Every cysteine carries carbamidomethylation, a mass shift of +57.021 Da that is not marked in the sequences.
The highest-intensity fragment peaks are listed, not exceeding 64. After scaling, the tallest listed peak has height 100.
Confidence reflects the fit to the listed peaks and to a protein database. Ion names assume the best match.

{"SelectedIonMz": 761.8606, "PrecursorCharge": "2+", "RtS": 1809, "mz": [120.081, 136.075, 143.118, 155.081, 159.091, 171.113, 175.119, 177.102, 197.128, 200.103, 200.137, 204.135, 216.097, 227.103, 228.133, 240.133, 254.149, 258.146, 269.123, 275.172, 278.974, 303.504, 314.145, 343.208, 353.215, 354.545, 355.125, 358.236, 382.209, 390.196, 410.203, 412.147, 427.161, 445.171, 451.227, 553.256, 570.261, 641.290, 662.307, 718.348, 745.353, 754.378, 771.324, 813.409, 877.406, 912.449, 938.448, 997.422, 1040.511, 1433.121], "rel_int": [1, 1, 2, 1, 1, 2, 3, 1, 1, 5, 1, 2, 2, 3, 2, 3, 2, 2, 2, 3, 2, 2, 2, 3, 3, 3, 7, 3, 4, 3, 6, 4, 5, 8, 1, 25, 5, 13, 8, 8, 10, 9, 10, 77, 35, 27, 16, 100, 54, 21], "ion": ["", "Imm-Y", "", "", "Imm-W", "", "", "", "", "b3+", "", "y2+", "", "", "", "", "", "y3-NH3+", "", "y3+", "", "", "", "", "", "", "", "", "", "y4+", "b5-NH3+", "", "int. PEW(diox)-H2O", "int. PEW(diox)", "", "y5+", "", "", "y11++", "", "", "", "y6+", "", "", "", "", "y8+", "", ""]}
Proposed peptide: AGALNVPEW(diox)YDAGK (0.90)
PTMs: dioxidation on W9; Calculated mass: 1521.7100 Da; Bonds covered: 7 of 13; Observed mass: 1521.707 Da

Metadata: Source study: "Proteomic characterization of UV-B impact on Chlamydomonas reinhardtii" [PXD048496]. The origin of the sample is Chlamydomonas reinhardtii. The sample: material: cells, membrane-enriched pellet; treatment: UV-B; time: 16 h; medium: High Salt Medium. Cleaved with trypsin. Recorded on Q Exactive HF.